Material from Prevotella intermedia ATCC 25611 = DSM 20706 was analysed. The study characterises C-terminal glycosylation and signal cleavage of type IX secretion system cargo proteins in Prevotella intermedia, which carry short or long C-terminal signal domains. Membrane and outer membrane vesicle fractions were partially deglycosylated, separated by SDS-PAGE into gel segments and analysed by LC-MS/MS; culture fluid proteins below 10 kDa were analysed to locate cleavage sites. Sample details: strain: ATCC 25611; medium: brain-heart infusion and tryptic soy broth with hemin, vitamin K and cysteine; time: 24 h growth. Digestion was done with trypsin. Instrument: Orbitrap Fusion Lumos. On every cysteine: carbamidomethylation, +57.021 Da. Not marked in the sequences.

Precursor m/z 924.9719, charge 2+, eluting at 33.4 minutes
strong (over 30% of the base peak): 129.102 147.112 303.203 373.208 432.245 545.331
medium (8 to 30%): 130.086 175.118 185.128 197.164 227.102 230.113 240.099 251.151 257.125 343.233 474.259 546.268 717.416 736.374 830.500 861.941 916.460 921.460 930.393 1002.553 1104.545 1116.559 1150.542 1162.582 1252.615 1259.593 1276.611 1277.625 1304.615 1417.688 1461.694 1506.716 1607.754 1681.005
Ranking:
1. KITSE[Methyl]NCGDLTAIEGVK (0.90)
Calculated monoisotopic mass: 1847.9299 Da
Mass error: -0.3 ppm
Bond coverage: 11 of 16
Measured neutral mass: 1847.929 Da
Order taken from the database: K1-I2, S4-E5, G8-D9, T11-A12, G15-V16
Peak assignments:
y1 147.11
y3 303.20
y4 432.25
y5 545.33
y7 717.42
y8 830.50
y10 1002.55
y11 1162.58
y12 1276.61
y14 1506.72
y15 1607.75
b3 343.23
b12 1304.62
b13 1417.69
y1-H2O 129.10
y1-NH3 130.09
y12-NH3 1259.59
parent-NH3²⁺ 916.46
int. AI 185.13
y12 M+1 1277.63